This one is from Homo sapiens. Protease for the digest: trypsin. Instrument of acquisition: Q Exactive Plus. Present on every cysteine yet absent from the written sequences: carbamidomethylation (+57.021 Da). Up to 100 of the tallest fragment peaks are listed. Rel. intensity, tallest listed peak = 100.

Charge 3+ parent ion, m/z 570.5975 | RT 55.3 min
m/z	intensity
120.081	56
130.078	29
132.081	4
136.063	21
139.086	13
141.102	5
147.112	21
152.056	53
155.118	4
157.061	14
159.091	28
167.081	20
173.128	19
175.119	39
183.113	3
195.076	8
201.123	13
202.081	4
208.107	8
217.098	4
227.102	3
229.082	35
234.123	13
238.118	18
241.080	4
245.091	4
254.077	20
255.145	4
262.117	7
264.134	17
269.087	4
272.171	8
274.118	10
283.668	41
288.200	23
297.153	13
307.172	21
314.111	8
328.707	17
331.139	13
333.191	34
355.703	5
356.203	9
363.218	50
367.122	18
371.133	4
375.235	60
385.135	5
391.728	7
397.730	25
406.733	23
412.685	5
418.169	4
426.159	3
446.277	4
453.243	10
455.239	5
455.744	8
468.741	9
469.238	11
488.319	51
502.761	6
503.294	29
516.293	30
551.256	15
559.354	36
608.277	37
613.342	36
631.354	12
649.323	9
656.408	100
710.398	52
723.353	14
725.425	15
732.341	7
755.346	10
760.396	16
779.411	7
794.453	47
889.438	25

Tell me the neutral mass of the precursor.
Neutral mass: 1708.771 Da; formula: (m/z − 1.00728) × 3.

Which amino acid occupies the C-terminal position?
Residue: lysine (K).

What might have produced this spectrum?
ISNLS[Phospho]PEEEQGLWK (secure, 99%)

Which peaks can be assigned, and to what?
333.191 (y2), 503.294 (y4), 159.091 (imm. W), 889.438 (y7), 147.112 (y1), 173.128 (a2), 760.396 (y6), 201.123 (b2), 297.153 (b3-H2O), 631.354 (y5), 649.323 (y11-H3PO4++), 446.277 (y3), 183.113 (b2-H2O)

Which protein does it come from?
Protein FAM76B (FAM76B, Q5HYJ3), residues 189 to 202.

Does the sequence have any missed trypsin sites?
No missed sites.

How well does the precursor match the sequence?
The error is -0.2 ppm, given a calculated m/z of 570.5976.

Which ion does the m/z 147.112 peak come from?
The m/z 147.112 peak is y1, meaning the last residue (K), charge 1+.